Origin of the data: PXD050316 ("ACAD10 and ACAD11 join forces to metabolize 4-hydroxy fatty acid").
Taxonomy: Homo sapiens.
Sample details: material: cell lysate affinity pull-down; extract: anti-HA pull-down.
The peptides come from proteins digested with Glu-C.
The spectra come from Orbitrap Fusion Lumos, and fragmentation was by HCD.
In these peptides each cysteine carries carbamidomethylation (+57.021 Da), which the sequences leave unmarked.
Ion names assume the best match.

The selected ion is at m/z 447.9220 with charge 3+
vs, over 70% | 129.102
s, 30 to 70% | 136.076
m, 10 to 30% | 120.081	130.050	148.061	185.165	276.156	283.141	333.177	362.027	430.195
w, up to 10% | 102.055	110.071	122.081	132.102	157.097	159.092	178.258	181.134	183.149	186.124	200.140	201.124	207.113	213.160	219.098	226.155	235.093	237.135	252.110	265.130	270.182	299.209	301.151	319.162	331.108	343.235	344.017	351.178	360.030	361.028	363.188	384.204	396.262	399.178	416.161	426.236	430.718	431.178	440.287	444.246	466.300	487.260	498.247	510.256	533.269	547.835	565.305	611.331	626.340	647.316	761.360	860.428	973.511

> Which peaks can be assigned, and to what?
y1 +E	148.061
y2 +S	235.093
y3 +K	363.188
y4 +F	510.256
y5 +H	647.316
y6 +N	761.360
y7 +V	860.428
y7++	430.718
y8 +L	973.511
y8++	487.260
y10++ +GV	565.305
b2 +LV	213.160
b3 +G	270.182
y1-H2O	130.050
a2	185.165
int(VNH)	351.178
int(NHF)	399.178
int(VNHF)	498.247
imm E	102.055
imm H	110.071
imm F	120.081

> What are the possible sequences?
LVGVLVNHFKSE - high, 99%

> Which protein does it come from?
Unconventional myosin-Id (MYO1D, O94832), residues 945 to 956.